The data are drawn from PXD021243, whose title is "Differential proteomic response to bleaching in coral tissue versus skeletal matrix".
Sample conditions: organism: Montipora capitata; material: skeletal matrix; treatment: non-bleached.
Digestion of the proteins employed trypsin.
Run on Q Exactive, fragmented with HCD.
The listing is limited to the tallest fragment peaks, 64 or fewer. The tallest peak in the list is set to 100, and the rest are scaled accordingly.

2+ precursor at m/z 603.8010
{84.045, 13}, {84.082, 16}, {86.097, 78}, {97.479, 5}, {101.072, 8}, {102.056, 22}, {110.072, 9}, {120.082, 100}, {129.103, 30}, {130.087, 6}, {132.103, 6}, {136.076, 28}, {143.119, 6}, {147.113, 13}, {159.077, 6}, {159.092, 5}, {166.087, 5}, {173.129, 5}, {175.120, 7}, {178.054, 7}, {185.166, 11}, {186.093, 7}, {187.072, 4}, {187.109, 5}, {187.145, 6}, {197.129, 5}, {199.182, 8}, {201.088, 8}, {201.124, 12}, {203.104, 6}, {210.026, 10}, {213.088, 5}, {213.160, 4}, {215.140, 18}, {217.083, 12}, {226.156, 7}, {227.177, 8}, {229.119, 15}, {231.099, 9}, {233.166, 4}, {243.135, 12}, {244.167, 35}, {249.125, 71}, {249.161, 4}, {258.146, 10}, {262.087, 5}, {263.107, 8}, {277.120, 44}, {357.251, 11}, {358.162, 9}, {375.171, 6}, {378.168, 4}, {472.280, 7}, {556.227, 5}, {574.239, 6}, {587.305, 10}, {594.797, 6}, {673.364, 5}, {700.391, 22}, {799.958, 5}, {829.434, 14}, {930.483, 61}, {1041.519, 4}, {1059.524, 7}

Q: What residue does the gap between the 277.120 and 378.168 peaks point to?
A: The match is threonine (T): gap 101.048, residue mass 101.048.

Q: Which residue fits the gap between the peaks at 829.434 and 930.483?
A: Here the gap is 101.049, a match for threonine (T) with its residue mass of 101.048.

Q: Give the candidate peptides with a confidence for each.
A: FETELDDLPK
Match probability: 99%

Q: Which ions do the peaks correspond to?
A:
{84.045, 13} E-H2O immonium, {84.082, 16} K-NH3 immonium, {86.097, 78} L/I immonium, {97.479, 5} ?, {101.072, 8} ?, {102.056, 22} E immonium, {110.072, 9} ?, {120.082, 100} F immonium, {129.103, 30} y1-H2O, {130.087, 6} y1-NH3, {132.103, 6} ?, {136.076, 28} ?, {143.119, 6} ?, {147.113, 13} y1, {159.077, 6} ?, {159.092, 5} ?, {166.087, 5} ?, {173.129, 5} ?, {175.120, 7} ?, {178.054, 7} ?, {185.166, 11} ?, {186.093, 7} ?, {187.072, 4} ?, {187.109, 5} ?, {187.145, 6} ?, {197.129, 5} ?, {199.182, 8} ?, {201.088, 8} ?, {201.124, 12} internal LD-CO, {203.104, 6} internal ET-CO, {210.026, 10} ?, {213.088, 5} internal ET-H2O, {213.160, 4} ?, {215.140, 18} internal EL-CO, {217.083, 12} ?, {226.156, 7} y2-H2O, {227.177, 8} ?, {229.119, 15} internal LD, {231.099, 9} internal ET, {233.166, 4} ?, {243.135, 12} internal EL, {244.167, 35} y2, {249.125, 71} a2, {249.161, 4} ?, {258.146, 10} ?, {262.087, 5} ?, {263.107, 8} ?, {277.120, 44} b2, {357.251, 11} y3, {358.162, 9} internal ELD, {375.171, 6} ?, {378.168, 4} b3, {472.280, 7} y4, {556.227, 5} ?, {574.239, 6} ?, {587.305, 10} y5, {594.797, 6} parent-H2O²⁺, {673.364, 5} ?, {700.391, 22} y6, {799.958, 5} ?, {829.434, 14} y7, {930.483, 61} y8, {1041.519, 4} y9-H2O, {1059.524, 7} y9

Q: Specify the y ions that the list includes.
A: y1, y2, y3, y4, y5, y6, y7, y8 and y9.

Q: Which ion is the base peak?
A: The peak at m/z 120.082 is assigned to F immonium, which represents the immonium ion of phenylalanine.